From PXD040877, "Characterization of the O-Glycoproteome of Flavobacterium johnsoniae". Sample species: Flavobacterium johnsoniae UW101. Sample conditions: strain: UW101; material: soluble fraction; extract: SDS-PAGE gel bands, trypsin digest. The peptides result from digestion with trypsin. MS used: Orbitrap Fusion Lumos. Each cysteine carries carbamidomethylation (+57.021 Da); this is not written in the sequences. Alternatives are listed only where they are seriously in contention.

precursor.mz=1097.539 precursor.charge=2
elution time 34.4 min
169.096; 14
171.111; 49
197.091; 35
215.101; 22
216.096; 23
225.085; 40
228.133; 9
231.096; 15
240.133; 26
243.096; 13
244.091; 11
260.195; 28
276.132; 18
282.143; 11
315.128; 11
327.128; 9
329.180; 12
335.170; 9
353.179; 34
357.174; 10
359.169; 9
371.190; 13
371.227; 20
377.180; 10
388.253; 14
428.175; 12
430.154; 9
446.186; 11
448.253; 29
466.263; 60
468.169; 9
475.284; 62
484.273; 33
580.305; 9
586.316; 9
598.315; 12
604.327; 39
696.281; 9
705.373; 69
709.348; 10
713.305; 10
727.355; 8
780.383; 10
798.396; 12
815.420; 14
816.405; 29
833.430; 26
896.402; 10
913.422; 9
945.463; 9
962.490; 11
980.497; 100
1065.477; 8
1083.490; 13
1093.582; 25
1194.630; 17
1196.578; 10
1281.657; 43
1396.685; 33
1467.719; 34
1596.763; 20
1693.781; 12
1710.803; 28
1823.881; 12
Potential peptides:
#1 [+42.0106]-AEKLNEADSTIFQTESQLK: probable
Molecular formula: C94H152N24O36; Calculated mass: 2193.0801 Da; Backbone bonds with an ion: 16 of 18; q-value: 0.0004; Protein: Chaperone protein DnaK (dnaK, A5FGL1); Residues: 527-545; Organism: Flavobacterium johnsoniae; Measured neutral mass: 2193.063 Da; Order not shown by the fragments: A1-E2, L18-K19
Labelled peaks:
| m/z | ion |
|---|---|
| 215.101 | a2 |
| 216.096 | internal-SQ |
| 225.085 | b2-H2O |
| 228.133 | internal-LN |
| 231.096 | internal-TE |
| 243.096 | b2 |
| 244.091 | internal-NE |
| 260.195 | y2 |
| 276.132 | internal-FQ |
| 315.128 | internal-NEA |
| 329.180 | internal-SQL |
| 353.179 | b3-H2O |
| 357.174 | internal-LNE |
| 359.169 | internal-FQT-H2O |
| 371.190 | b3 |
| 371.227 | y3-NH3 |
| 377.180 | internal-FQT |
| 388.253 | y3 |
| 430.154 | internal-NEAD |
| 446.186 | internal-QTES |
| 466.263 | b4-H2O |
| 475.284 | y4 |
| 484.273 | b4 |
| 580.305 | b5-H2O |
| 586.316 | y5-H2O |
| 598.315 | b5 |
| 604.327 | y5 |
| 705.373 | y6 |
| 709.348 | b6-H2O |
| 727.355 | b6 |
| 780.383 | b7-H2O |
| 798.396 | b7 |
| 815.420 | y7-H2O |
| 816.405 | y7-NH3 |
| 833.430 | y7 |
| 896.402 | b8-NH3 |
| 913.422 | b8 |
| 962.490 | y8-H2O |
| 980.497 | y8 |
| 1083.490 | b10-H2O |
| 1093.582 | y9 |
| 1194.630 | y10 |
| 1196.578 | b11-H2O |
| 1281.657 | y11 |
| 1396.685 | y12 |
| 1467.719 | y13 |
| 1596.763 | y14 |
| 1693.781 | y15-NH3 |
| 1710.803 | y15 |
| 1823.881 | y16 |